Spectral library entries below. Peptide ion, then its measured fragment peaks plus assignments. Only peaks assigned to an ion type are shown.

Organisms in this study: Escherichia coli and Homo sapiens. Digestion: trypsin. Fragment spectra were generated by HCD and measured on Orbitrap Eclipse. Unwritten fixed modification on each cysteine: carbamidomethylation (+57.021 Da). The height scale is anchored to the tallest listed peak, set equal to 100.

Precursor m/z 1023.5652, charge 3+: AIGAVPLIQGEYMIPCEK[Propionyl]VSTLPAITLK
129.10 8 y1-H2O
130.09 5 y1-NH3
136.08 17 imm Y
147.11 13 y1
157.13 9 a2
169.10 14 PA internal
169.13 5 VP-CO internal
183.15 5 PL-CO internal
187.14 5 TL-CO internal
197.13 5 VP internal
199.18 6 LI-CO internal
211.14 13 PL internal
215.14 7 TL internal
227.17 5 LI internal
228.13 11 GAV internal
230.10 13 PC-CO internal
242.15 20 b3
258.09 28 PC internal
260.20 10 y2
282.18 14 LPA internal
285.19 8 a4
296.16 5 EK[Propionyl]-H2O internal
299.17 26 IQG internal
310.21 5 VPL internal
313.19 31 b4
314.17 7 EK[Propionyl] internal
324.23 12 PLI internal
350.13 5 GEY internal
361.24 36 y3
383.23 12 TLPA internal
384.26 14 a5
387.13 21 PCE internal
395.26 5 LPAI internal
412.25 22 b5
413.24 5 EK[Propionyl]V internal
452.29 23 PLIQ internal
474.20 8 CEK[Propionyl] internal
474.33 11 y4
496.31 6 PAITL internal
509.31 7 b6
571.25 71 PCEK[Propionyl] internal
622.39 7 b7
638.35 19 PLIQGE internal
642.42 88 y6
670.32 44 PCEK[Propionyl]V internal
735.48 14 b8
755.50 20 y7
757.36 8 PCEK[Propionyl]VS internal
797.95 8 y14-H2O++
806.95 98 y14++
856.55 20 y8
943.58 100 y9
1042.65 48 y10
1049.60 16 b11
1212.66 16 b12
1226.77 17 y11
1343.70 20 b13
1355.81 15 y12
1456.79 24 b14
1515.85 5 y13
1612.90 74 y14
Est. probability: 0.90